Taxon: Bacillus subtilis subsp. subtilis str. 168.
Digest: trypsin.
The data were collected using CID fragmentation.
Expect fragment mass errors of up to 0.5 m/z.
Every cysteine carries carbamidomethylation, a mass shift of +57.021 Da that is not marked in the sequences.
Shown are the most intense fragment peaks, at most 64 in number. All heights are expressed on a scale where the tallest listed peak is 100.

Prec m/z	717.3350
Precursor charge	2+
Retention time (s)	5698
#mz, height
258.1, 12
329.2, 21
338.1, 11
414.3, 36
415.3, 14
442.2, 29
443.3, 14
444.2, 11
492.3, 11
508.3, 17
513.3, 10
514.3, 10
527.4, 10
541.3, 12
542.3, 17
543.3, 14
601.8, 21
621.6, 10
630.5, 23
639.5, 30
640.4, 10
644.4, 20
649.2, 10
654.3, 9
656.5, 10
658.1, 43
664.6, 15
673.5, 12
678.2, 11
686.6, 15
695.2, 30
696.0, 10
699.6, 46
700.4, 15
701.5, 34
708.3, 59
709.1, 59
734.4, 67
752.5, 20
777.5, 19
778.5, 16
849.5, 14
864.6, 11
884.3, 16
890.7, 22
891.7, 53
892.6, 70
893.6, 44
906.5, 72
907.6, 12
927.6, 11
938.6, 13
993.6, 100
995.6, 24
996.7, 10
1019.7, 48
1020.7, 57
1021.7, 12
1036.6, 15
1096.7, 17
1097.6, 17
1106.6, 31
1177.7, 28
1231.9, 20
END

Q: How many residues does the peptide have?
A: 12 residues in total.

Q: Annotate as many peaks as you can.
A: 258.1 y2-H2O | 338.1 b3 | 492.3 y4 | 630.5 y10++ | 639.5 y5 | 640.4 y5 isotope | 708.3 precursor-H2O++ | 752.5 y6 | 938.6 y7 | 995.6 y8 | 996.7 y8 isotope | 1096.7 y9

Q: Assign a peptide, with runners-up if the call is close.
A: SSYTGWIFSEEK
Reliability: 99%
Competing matches: -

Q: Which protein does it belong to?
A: Uncharacterized protein YfhP (yfhP, O31583), residues 306 to 317.

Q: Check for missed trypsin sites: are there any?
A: No site was missed.